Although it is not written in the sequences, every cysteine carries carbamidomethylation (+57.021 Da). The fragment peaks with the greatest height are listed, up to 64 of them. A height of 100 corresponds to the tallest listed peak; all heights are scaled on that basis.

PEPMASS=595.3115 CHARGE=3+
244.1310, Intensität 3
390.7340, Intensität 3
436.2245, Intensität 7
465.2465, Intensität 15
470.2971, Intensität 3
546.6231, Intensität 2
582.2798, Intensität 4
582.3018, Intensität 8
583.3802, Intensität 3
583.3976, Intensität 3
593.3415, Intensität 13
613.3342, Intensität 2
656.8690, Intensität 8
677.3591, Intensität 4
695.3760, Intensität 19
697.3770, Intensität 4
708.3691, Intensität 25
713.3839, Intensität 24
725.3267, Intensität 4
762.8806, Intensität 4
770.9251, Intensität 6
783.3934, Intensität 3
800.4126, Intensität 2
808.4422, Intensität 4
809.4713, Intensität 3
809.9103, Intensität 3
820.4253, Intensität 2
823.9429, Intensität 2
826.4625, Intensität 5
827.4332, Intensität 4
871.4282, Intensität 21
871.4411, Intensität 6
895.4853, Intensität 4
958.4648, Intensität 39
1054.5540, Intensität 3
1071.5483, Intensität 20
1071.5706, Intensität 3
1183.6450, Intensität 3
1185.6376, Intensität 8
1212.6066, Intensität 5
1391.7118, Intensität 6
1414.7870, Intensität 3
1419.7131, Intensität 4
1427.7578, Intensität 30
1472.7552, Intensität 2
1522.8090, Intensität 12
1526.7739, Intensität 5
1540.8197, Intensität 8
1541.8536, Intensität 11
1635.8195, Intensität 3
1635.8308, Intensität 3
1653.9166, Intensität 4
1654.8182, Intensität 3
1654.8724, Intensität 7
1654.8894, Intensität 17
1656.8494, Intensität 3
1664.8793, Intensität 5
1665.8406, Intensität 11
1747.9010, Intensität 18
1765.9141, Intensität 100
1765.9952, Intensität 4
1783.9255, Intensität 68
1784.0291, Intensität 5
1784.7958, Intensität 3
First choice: ENLDKLISYDKGNFK (confidence 0.99)
Modified residues: none
Error: -1.4 ppm
Cleavages seen: 10 of 14
Precursor neutral mass: 1782.913 Da
Order taken from the database: K5-L6, G12-K15
Explained peaks: DK internal 244.1310 | y7++ 436.2245 | y4 465.2465 | LDKL internal 470.2971 | y5 593.3415 | y11++ 656.8690 | b6-H2O 695.3760 | y6 708.3691 | b6 713.3839 | y13++ 770.9251 | b7 826.4625 | y7 871.4282 | b8-H2O 895.4853 | y8 958.4648 | y9 1071.5483 | y12 1427.7578 | b13-H2O 1472.7552 | y14 1654.8724 | p 1783.9255

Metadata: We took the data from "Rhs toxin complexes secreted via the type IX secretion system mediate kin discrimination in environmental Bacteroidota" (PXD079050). Sample organism: Chryseobacterium nematophagum. Experimental condition: material: culture supernatant (secreted proteins); time: overnight culture; extract: TCA precipitation. The proteins were cleaved with trypsin. The instrument used was timsTOF HT.